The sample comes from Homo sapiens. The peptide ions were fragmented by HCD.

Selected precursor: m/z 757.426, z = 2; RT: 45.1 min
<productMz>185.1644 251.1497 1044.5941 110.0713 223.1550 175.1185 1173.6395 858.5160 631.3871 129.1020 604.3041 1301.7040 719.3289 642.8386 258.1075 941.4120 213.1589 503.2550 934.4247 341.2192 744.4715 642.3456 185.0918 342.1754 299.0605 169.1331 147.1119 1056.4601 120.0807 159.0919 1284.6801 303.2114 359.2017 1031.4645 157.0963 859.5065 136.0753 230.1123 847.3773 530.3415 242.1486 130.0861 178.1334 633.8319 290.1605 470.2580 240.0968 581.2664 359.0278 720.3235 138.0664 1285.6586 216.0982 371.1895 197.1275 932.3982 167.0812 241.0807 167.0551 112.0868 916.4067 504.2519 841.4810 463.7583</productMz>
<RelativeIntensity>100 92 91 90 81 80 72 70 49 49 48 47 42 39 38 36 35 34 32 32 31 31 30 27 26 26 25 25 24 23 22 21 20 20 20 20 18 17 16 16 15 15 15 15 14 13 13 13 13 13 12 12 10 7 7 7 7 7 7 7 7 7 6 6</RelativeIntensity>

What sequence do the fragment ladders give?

Precursor: m/z 757.426; charge: 2+; neutral mass: 1512.837 Da.

The y ladder begins at 19.018 (water plus a proton) and is read from the C-terminus:
y1 175.1185: +156.1007 = R
y2 303.2114: +128.0929 = K
y4 530.3415: +227.1301 = maybe A + R, or L/I + N, or Q + V; order not shown
y5 631.3871: +101.0456 = T
y6 744.4715: +113.0844 = L/I
y7 858.5160: +114.0445 = N
y8 1044.5941: +186.0781 = W
y9 1173.6395: +129.0454 = E
y10 1301.7040: +128.0645 = Q
Taking the last y ion from MH+ leaves 212.14 = maybe L/I + V; order not shown

Reading the b ions from the N-terminus, with a proton (1.007) as the start:
b2 213.1589: +212.1516 = maybe L/I + V; order not shown
b3 341.2192: +128.0603 = Q
b4 470.2580: +129.0388 = E

Result: [gap 212.1516]QEWNLT[gap 227.1301]KR, incomplete where a mass is shown. Leu and Ile weigh the same, so both are written L.

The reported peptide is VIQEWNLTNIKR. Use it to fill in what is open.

VI accounts for the 212.1516 gap (calc. 212.152).
NI accounts for the 227.1301 gap (calc. 227.127).
Peptide mass: 1512.841 Da (calculated).

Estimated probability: 0.99
Matched peaks: 112.0868: imm. R-NH3, 159.0919: imm. W, 175.1185: y1, 185.1644: a2, 213.1589: b2, 216.0982: internal TN, 230.1123: internal QE-CO, 240.0968: internal QE-H2O, 242.1486: internal IQ, 258.1075: internal QE, 303.2114: y2, 341.2192: b3, 371.1895: internal IQE, 470.2580: b4, 530.3415: y4, 631.3871: y5, 642.3456: y10-H2O++, 642.8386: y10-NH3++, 744.4715: y6, 841.4810: y7-NH3, 858.5160: y7, 1044.5941: y8, 1173.6395: y9, 1284.6801: y10-NH3, 1301.7040: y10